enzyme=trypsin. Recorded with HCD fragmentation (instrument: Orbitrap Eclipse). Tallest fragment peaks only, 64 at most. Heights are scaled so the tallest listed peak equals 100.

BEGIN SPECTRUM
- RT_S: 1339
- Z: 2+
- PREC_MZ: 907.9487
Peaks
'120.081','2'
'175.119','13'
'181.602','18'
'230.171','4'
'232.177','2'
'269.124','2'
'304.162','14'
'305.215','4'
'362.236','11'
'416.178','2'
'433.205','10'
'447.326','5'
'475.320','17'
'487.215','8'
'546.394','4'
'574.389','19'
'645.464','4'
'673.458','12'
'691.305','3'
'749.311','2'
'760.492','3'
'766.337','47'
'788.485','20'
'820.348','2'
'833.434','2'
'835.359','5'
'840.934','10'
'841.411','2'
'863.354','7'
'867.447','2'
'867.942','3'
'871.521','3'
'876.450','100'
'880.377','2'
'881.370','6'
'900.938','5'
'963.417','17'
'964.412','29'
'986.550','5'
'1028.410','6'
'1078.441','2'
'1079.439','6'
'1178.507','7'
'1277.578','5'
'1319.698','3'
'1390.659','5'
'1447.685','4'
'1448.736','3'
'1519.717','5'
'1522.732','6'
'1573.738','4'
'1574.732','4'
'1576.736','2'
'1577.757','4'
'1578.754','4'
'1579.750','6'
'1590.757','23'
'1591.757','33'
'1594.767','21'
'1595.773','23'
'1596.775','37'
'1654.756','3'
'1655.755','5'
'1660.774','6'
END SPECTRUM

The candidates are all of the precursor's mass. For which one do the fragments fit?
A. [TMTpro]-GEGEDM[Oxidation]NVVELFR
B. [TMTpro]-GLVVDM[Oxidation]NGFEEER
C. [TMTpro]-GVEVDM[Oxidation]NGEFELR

(B)
The number of matched b and y ions is 2 for A, 10 for B and 2 for C.

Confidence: almost certain
Fragment matches:
* 120.08 = immonium F
* 175.12 = y1+
* 304.16 = y2+
* 305.22 = tag ion
* 362.24 = b1+
* 416.18 = y3-NH3+
* 433.21 = y3+
* 447.33 = a2+
* 475.32 = b2+
* 546.39 = a3+
* 574.39 = b3+
* 645.46 = a4+
* 673.46 = b4+
* 691.31 = y5-H2O+
* 749.31 = y6-NH3+
* 760.49 = a5+
* 766.34 = y6+
* 788.49 = b5+
* 863.35 = y7-NH3+
* 871.52 = b6-CH4SO+
* 880.38 = y7+
* 963.42 = y8-CH4SO+
* 1078.44 = y9-CH4SO+